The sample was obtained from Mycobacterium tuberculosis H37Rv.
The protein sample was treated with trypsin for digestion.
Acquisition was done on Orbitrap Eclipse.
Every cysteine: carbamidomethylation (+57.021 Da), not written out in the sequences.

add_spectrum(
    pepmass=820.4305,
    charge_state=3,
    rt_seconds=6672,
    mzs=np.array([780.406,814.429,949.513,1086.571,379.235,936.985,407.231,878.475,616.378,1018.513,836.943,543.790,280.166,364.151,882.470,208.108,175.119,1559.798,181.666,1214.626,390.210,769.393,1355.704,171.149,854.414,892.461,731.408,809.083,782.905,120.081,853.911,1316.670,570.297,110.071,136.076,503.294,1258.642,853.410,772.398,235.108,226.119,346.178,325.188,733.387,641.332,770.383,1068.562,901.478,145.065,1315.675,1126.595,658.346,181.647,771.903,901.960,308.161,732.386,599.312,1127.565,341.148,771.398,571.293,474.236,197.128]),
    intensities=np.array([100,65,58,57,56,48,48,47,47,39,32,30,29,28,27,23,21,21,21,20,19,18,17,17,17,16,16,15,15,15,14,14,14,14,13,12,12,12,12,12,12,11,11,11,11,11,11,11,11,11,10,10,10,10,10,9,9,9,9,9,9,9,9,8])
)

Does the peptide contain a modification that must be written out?
No, none to report.

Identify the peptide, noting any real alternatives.
QPVVYAELPFTQHAFDLLGSAR, very high, 99%

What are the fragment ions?
780.406 y14++ | 814.429 precursor-H2O+++ | 949.513 y9 | 1086.571 y10 | 936.985 y17++ | 407.231 b4-NH3 | 878.475 y8 | 616.378 y6 | 1018.513 y18++ | 836.943 y15++ | 543.790 y10++ | 364.151 internal-YAE | 882.470 b8-H2O | 208.108 b2-H2O | 175.119 y1 | 1559.798 y14 | 1214.626 y11 | 390.210 y4 | 769.393 b7-H2O | 1355.704 b12-H2O | 892.461 y16-H2O++ | 731.408 y7 | 120.081 imm. F | 1316.670 y12 isotope | 570.297 b5-NH3 | 110.071 imm. H | 136.076 imm. Y | 503.294 y5 | 772.398 y14-H2O++ 2nd isotope | 235.108 internal-YA | 226.119 b2 | 346.178 internal-PFT | 325.188 b3 | 641.332 b6-NH3 | 1068.562 y10-H2O | 1315.675 y12 | 1126.595 b10-H2O | 771.903 y14-H2O++ isotope | 308.161 b3-NH3 | 599.312 y11-NH3++ | 771.398 y14-H2O++ | 474.236 internal-PFTQ | 197.128 internal-PV

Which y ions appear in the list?
y1, y4, y5, y6, y7, y8, y9, y10, y11, y12, y14, y15, y17 and y18.

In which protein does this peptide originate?
Probable carboxylic ester hydrolase LipM (lipM, Q50681), residues 378 to 399.

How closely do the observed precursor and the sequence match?
The computed m/z is 820.4288; the error is therefore +2.1 ppm.